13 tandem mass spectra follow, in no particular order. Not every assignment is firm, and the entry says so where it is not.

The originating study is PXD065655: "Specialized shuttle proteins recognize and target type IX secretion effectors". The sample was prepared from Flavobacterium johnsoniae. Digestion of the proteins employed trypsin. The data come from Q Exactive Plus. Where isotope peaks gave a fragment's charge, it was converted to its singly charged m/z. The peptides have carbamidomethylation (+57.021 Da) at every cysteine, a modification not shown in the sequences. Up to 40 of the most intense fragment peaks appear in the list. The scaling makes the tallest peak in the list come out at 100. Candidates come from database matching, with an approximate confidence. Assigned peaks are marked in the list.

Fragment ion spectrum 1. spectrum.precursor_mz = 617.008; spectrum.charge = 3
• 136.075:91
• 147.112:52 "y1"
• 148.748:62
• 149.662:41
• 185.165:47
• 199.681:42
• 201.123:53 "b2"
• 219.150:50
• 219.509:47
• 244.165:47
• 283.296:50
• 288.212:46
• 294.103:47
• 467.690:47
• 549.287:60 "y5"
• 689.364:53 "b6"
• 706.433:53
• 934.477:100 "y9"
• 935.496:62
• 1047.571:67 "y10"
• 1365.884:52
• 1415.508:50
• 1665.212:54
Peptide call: ISFLNNLLGTNISSLDK - 90%
Calculated mass: 1847.9993 Da
Residues the ladder does not order: I1-S2, F3-N6, G9-I12, S13-D16

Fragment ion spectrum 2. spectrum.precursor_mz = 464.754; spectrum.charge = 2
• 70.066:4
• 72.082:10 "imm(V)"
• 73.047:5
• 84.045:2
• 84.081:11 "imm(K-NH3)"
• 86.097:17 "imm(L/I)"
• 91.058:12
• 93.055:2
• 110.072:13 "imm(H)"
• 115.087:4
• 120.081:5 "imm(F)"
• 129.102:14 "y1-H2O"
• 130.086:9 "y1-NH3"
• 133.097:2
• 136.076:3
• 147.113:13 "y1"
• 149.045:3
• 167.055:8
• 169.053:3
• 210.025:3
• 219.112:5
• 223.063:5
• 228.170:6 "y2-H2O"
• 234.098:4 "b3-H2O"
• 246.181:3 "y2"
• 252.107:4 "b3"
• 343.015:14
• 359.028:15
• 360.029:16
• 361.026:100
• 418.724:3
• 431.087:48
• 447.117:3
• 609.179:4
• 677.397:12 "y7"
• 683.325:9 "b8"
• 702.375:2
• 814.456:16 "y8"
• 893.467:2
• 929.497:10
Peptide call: GGHGFGLGVK - 90%
Calculated mass: 927.4926 Da
Residues the ladder does not order: G4-G8

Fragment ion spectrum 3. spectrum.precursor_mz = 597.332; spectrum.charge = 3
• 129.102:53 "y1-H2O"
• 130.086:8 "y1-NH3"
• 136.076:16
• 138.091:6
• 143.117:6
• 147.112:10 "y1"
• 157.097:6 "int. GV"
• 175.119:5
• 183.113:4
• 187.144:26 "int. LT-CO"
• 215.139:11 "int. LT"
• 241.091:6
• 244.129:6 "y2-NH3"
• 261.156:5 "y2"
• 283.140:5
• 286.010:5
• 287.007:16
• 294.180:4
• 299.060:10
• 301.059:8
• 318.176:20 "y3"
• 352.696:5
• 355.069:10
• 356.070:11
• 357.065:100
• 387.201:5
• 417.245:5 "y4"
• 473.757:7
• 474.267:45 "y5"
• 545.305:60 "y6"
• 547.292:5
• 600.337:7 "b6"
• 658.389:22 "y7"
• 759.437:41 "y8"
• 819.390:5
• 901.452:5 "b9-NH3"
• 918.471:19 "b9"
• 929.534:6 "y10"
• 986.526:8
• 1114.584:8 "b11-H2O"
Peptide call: VKGVDTFNGLTLAGVGNK - 99%
Calculated mass: 1788.9734 Da
Residues the ladder does not order: V1-T6, F7-N8

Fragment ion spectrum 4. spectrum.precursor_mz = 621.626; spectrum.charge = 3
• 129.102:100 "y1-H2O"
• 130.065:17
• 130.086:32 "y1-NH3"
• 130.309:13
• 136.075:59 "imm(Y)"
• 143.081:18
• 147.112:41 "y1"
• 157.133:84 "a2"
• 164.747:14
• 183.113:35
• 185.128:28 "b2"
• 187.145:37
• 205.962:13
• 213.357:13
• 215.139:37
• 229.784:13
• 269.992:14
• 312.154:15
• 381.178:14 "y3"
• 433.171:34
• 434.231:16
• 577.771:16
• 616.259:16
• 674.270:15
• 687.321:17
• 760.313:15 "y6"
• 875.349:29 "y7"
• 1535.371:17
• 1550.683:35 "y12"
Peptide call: ALQWFDKVDESYM[+15.9949]SK - 90%
Calculated mass: 1861.8557 Da
Residues the ladder does not order: A1-L2, W4-V8, E10-Y12, M13-S14

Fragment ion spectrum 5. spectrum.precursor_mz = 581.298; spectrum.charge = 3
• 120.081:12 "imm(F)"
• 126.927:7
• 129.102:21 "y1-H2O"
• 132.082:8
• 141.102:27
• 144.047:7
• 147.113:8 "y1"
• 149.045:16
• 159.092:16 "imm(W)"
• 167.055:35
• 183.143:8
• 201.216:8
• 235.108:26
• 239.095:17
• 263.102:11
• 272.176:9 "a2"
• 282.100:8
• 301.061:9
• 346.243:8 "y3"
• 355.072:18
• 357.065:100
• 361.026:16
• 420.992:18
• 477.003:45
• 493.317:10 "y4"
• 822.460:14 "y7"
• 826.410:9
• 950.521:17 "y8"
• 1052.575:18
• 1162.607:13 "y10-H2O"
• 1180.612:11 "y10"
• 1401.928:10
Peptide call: IWDFETQDLTFAKK - 90%
Calculated mass: 1740.8723 Da
Residues the ladder does not order: I1-F4, E5-T6, D8-T10, A12-K13

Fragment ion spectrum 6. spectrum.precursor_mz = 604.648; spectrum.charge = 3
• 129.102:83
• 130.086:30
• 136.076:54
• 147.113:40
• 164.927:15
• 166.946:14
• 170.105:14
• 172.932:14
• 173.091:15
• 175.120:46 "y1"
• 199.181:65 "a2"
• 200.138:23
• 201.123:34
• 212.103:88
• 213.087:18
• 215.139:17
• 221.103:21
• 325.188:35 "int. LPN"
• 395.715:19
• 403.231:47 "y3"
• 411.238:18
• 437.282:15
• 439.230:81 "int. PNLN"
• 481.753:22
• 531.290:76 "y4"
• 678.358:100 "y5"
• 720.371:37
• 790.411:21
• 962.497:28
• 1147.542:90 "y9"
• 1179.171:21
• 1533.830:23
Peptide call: ILPNLNPDEQFQLDR - 90%
Calculated mass: 1810.9214 Da
Residues the ladder does not order: I1-N6, P7-Q10, L13-D14

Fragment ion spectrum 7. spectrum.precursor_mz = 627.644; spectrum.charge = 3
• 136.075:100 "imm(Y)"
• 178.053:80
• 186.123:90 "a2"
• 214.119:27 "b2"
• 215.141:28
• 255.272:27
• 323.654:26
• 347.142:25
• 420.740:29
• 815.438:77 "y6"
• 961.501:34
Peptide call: NVNYDPSLYPEKWQK - 60%; else other - 40%

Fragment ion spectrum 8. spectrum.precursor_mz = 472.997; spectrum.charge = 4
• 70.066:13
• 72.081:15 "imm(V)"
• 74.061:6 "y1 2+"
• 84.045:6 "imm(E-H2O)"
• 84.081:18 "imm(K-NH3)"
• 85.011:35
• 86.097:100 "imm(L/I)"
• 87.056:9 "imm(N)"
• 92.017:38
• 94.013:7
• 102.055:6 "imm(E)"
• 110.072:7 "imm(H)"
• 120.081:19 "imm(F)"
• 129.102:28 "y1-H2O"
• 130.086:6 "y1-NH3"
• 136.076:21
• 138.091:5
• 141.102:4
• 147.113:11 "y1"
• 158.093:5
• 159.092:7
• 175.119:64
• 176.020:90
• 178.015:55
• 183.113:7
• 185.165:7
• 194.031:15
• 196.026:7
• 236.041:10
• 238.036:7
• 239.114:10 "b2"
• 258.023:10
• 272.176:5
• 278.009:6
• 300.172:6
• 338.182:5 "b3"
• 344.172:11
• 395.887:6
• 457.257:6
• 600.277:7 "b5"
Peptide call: THVFDLNIETSDIKEK - 90%
Calculated mass: 1887.9578 Da
Residues the ladder does not order: T1-H2, F4-D5, L6-E15

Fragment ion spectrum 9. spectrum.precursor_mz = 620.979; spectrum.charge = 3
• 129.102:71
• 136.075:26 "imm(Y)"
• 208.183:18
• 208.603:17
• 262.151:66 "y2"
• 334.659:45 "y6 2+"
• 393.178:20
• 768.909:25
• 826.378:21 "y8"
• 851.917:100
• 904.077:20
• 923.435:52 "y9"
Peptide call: IDKYVTFAPSAPGHDSR - 90%
Calculated mass: 1859.9166 Da
Residues the ladder does not order: I1-A8, S10-A11, P12-D15, S16-R17

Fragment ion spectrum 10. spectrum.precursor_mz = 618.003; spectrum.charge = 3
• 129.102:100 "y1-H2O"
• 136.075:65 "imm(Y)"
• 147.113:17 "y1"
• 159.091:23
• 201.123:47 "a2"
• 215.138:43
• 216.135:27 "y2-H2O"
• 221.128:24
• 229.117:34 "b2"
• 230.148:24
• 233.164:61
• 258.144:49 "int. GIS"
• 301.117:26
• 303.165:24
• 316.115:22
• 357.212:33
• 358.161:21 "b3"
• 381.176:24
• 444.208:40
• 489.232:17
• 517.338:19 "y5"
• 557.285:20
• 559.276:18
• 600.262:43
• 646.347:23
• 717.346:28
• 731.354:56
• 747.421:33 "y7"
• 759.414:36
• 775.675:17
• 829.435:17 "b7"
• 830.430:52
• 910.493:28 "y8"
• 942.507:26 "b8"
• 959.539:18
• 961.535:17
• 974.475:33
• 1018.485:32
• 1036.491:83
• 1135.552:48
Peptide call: LDELTKEIYTELGISK - 90%
Calculated mass: 1850.9877 Da
Residues the ladder does not order: L1-D2, L4-E7, T10-E11, L12-S15

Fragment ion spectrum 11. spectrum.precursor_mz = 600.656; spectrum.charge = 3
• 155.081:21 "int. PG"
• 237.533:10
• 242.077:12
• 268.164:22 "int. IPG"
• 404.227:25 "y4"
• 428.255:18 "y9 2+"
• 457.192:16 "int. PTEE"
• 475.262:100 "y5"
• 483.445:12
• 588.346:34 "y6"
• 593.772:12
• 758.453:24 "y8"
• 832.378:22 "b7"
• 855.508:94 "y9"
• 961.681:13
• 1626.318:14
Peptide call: FLDPTEEIPGLIAAGTR - 90%
Calculated mass: 1798.9465 Da
Residues the ladder does not order: F1-E7, G10-L11, A14-R17

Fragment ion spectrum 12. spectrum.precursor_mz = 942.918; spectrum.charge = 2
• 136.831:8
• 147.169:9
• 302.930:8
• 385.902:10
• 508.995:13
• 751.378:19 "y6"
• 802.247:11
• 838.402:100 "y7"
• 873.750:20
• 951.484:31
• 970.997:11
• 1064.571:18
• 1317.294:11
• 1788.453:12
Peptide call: M[+15.9949]KM[+15.9949]NFSFESSWSPFK - 60%; else other - 40%

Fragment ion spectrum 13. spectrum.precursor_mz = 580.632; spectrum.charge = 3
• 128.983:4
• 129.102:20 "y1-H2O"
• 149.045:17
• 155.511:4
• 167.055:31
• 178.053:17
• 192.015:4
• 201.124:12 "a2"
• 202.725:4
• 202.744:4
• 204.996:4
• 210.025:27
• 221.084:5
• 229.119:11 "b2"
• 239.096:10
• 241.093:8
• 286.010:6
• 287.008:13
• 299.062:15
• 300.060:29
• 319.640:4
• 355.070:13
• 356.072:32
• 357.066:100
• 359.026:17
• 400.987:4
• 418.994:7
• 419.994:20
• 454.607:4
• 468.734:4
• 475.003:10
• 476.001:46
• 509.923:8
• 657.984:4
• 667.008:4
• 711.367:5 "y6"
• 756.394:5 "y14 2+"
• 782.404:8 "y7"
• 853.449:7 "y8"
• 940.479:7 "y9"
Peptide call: VEESKNLSAAADSYKK - 90%
Calculated mass: 1738.8737 Da
Residues the ladder does not order: V1-E2, E3-L7, A11-K16